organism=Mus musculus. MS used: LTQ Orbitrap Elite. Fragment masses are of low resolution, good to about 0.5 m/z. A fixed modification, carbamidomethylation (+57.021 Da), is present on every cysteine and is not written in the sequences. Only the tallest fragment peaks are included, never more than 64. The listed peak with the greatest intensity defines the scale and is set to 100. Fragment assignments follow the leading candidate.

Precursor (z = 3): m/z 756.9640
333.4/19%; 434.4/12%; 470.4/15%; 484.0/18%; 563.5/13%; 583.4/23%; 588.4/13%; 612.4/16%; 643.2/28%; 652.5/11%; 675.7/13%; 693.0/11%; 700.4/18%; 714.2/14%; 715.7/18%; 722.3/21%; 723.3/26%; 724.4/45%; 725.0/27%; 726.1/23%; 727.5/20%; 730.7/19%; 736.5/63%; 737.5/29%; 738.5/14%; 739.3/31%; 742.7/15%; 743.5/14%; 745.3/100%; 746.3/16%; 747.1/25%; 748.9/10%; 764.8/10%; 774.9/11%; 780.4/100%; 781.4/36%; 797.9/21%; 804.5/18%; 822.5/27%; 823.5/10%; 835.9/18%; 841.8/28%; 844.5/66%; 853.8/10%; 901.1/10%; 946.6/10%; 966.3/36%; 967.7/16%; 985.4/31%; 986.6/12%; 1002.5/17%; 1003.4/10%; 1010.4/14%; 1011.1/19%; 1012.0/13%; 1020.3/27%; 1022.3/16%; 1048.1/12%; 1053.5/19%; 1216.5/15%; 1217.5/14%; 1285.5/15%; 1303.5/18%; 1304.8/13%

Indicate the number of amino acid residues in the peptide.
20 amino acid residues.

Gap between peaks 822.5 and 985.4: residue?
Gap 162.9: tyrosine (Y), residue mass 163.1.

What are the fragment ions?
723.3 → y6
780.4 → y7
966.3 → y8
1053.5 → y9
724.4 → y12²⁺
588.4 → b6
822.5 → b8
985.4 → b9
1216.5 → b11
1303.5 → b12
652.5 → b12²⁺
745.3 → b13²⁺
853.8 → b15²⁺
1048.1 → b19²⁺
1285.5 → b12-H2O
736.5 → b13-H2O²⁺
764.8 → b14-H2O²⁺
1010.4 → b18-H2O²⁺
781.4 → y7+i
823.5 → b8+i
1217.5 → b11+i

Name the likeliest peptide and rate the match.
SCGGPEAYYCASWGCETTGR
Probability: 0.99

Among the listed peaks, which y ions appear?
y6, y7, y8, y9 and y12.